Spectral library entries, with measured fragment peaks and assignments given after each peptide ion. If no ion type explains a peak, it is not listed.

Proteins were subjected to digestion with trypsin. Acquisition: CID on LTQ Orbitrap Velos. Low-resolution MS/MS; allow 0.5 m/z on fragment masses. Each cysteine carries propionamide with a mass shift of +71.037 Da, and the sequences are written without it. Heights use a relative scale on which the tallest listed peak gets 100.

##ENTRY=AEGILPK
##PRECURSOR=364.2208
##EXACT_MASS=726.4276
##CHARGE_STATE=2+
|m/e|RA|Ion|
|:-:|:-:|:-:|
|173.02|17.5|a2|
|201.02|36.7|b2|
|244.12|7.8|y2|
|258.04|3.2|b3|
|355.12|31.3|parent-H2O(2+)|
|357.26|11.6|y3|
|470.28|2.0|y4|
|484.26|5.7|b5|
|527.33|100.0|y5|
|528.32|6.3|y5+i|
|656.37|3.4|y6|
Confidence: 0.99

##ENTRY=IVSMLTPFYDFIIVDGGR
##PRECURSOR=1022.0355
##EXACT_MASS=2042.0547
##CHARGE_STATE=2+
|m/e|RA|Ion|
|:-:|:-:|:-:|
|404.22|5.2|y4|
|431.30|3.1|b4|
|503.38|9.5|y5|
|544.49|3.9|b5|
|616.47|9.9|y6|
|627.26|19.9|b6-H2O|
|645.43|7.3|b6|
|646.35|2.8|b6+i|
|876.49|2.3|y8|
|915.94|9.8|y16(2+)|
|991.54|10.3|y9|
|992.53|4.8|y9+i|
|1154.72|6.9|y10|
|1155.80|3.4|y10+i|
|1301.70|4.6|y11|
|1302.62|4.5|y11+i|
|1398.71|100.0|y12|
|1399.70|96.7|y12+i|
|1499.75|22.4|y13|
|1522.91|2.4|b13-H2O|
|1540.88|4.3|b13|
|1612.94|2.8|y14|
Confidence: 0.99

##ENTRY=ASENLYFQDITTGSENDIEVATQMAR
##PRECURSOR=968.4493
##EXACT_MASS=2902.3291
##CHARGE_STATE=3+
|m/e|RA|Ion|
|:-:|:-:|:-:|
|377.20|19.7|y3|
|505.32|11.7|y4|
|606.26|55.1|y5|
|677.36|78.7|y6|
|761.11|16.1|y14(2+)|
|776.43|48.0|y7|
|777.58|12.2|y7+i|
|811.42|21.3|y15(2+)|
|825.43|18.0|b7|
|861.85|48.0|y16(2+)|
|905.47|74.9|y8|
|906.62|24.2|y8+i|
|936.48|19.2|b8-NH3|
|1040.30|26.6|y19(2+)|
|1113.81|100.0|y20(2+)|
|1149.87|44.0|b21(2+)|
|1163.53|13.5|b10-H2O|
|1195.38|42.1|y21(2+)|
|1200.25|19.7|b22(2+)|
|1247.68|15.6|y11|
|1264.00|14.0|b23(2+)|
|1329.84|69.4|b24(2+)|
|1365.41|88.5|b25(2+)|
|1383.61|15.7|b12|
|1384.70|11.8|b12+i|
Confidence: 0.99

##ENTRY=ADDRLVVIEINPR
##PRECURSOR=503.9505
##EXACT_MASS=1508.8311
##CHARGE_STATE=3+
|m/e|RA|Ion|
|:-:|:-:|:-:|
|272.16|16.8|y2|
|335.77|10.0|b6(2+)|
|371.33|90.7|y6(2+)|
|385.20|39.8|b7(2+)|
|386.18|42.7|y3|
|387.18|8.6|y3+i|
|420.85|26.3|y7(2+)|
|441.83|74.0|b8(2+)|
|458.19|5.3|b4|
|499.34|36.5|y4|
|562.84|29.3|b10(2+)|
|620.03|19.0|b11(2+)|
|628.39|100.0|y5|
|629.43|15.6|y5+i|
|662.44|5.5|y11(2+)|
|670.40|37.3|b6|
|671.40|8.6|b6+i|
|741.49|31.7|y6|
|742.55|7.3|y6+i|
|769.46|76.5|b7|
|770.49|16.8|b7+i|
|840.59|8.9|y7|
|882.55|17.3|b8|
|1011.66|15.4|b9|
Confidence: 0.99

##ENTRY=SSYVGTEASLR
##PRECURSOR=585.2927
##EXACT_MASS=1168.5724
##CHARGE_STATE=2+
|m/e|RA|Ion|
|:-:|:-:|:-:|
|288.24|2.8|y2|
|320.10|13.1|b3-H2O|
|338.10|13.7|b3|
|375.25|6.7|y3|
|409.16|9.0|a4|
|419.25|7.6|b4-H2O|
|437.19|24.8|b4|
|446.32|13.0|y4|
|447.22|3.7|y4+i|
|498.29|34.3|y9(2+)|
|576.40|100.0|parent-H2O(2+)|
|676.41|12.2|y6|
|706.37|6.0|b7-H2O|
|715.43|10.0|y7-H2O|
|733.46|87.5|y7|
|734.49|7.2|y7+i|
|795.44|3.3|b8|
|814.53|4.4|y8-H2O|
|832.50|24.9|y8|
|833.50|4.9|y8+i|
|882.51|2.7|b9|
Confidence: 0.99